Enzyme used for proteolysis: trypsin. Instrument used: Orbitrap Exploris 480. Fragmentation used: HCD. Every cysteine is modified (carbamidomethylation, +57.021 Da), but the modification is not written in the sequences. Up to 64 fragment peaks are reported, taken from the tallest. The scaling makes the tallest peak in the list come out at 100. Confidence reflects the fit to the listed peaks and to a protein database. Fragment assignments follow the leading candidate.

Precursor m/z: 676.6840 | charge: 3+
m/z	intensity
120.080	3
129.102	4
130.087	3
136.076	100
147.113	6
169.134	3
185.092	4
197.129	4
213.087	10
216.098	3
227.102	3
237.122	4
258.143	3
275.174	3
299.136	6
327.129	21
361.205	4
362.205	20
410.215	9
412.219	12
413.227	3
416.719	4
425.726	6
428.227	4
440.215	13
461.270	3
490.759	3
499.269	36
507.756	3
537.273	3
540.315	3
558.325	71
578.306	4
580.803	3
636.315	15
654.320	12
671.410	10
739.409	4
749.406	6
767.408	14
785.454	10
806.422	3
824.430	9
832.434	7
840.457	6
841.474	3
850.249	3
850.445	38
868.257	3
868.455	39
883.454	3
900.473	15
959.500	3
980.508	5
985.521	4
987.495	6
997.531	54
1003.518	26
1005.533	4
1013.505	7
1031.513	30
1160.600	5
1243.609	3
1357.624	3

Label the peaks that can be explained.
imm. Y 136.076
y5 558.325
y9 997.531
b8 868.455
b8-H2O 850.445
y9++ 499.269
b9 1031.513
a9 1003.518
internal-PDN 327.129
y3 362.205
y8 900.473
b6-H2O 636.315
b7 767.408
internal-PDNL 440.215
internal-PVSQ 412.219
b6 654.320
y6 671.410
internal-PD 213.087
y7 785.454
b4-H2O 410.215
b9-H2O 1013.505
a8 840.457
b7-H2O 749.406
b8-H2O++ 425.726
y1 147.113
y9-NH3 980.508
y10 1160.600
b4 428.227
internal-PD-CO 185.092
y1-H2O 129.102
a7 739.409
internal-PV 197.129
y1-NH3 130.087
y9-NH3++ 490.759
internal-PE 227.102
y8-NH3 883.454
y10++ 580.803
y2 275.174
y4 461.270
b12 1357.624
internal-PV-CO 169.134
y5-H2O 540.315
internal-SQ 216.098
y2-NH3 258.143
b11 1243.609
b9-NH3++ 507.756

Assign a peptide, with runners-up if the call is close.
EAARPEITYPDNLPVSQK [near certain]

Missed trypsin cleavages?
The peptide contains none.